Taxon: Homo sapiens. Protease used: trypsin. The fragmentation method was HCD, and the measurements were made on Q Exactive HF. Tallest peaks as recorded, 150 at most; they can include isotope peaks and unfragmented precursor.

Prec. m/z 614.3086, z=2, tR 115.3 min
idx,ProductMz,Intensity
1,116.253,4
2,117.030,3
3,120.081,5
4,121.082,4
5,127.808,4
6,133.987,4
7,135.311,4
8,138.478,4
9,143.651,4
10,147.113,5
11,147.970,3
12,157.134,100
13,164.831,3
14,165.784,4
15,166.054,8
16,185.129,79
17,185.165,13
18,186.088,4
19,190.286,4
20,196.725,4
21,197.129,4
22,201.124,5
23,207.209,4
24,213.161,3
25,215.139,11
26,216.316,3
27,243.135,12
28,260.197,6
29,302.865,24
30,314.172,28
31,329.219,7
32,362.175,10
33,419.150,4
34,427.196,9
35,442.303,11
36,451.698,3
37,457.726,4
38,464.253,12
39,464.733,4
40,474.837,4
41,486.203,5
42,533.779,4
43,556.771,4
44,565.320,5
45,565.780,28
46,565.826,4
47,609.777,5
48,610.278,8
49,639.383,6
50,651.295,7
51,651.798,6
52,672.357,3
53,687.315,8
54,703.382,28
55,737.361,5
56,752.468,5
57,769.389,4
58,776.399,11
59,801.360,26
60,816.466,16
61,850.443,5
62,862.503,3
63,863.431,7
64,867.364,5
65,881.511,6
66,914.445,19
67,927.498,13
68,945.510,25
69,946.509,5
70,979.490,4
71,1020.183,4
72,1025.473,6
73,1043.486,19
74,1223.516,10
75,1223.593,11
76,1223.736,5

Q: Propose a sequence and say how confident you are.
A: ALELNM(ox)LS(ph)LK
Probability: 99%

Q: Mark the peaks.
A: 147.113 = y1, 157.134 = a2, 185.129 = b2, 215.139 = LE-CO internal, 243.135 = LE internal, 260.197 = y2, 314.172 = b3, 329.219 = y3-H3PO4, 427.196 = y3, 442.303 = y4-H3PO4, 457.726 = y7^2+, 565.320 = prec-H3PO4^2+, 565.826 = prec-H3PO4^2+ iso1, 687.315 = y5, 703.382 = y6-H3PO4, 737.361 = y6-CH4SO, 801.360 = y6, 816.466 = y7-H3PO4, 850.443 = y7-CH4SO, 914.445 = y7, 945.510 = y8-H3PO4, 946.509 = y8-H3PO4 iso1, 979.490 = y8-CH4SO, 1025.473 = y8-H2O, 1043.486 = y8

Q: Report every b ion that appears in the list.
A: b2 and b3.